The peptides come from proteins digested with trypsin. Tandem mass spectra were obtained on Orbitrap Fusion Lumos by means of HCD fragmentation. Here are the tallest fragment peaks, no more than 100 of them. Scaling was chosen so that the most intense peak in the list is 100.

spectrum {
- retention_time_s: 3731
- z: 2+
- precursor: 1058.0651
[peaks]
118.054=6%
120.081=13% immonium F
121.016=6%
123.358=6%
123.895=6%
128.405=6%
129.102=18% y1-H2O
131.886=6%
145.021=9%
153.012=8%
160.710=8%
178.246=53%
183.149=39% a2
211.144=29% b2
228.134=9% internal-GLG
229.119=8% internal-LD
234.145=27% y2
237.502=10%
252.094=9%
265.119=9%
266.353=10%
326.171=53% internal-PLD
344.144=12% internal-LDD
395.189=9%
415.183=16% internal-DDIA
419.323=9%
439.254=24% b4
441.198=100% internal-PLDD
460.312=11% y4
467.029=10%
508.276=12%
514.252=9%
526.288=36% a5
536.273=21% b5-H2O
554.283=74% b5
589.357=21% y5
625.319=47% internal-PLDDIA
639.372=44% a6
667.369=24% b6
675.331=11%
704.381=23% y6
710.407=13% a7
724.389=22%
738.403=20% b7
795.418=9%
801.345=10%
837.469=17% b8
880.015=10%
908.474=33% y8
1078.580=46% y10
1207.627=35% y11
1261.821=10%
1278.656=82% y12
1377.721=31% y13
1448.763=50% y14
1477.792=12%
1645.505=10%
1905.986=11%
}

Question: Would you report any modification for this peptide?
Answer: No, there is none to report.

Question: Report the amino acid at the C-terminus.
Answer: Lysine, K.

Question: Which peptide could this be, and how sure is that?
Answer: LPLDDIAVAEGLGFDELLSK [confident]

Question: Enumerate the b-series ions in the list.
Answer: b2, b4, b5, b6, b7 and b8.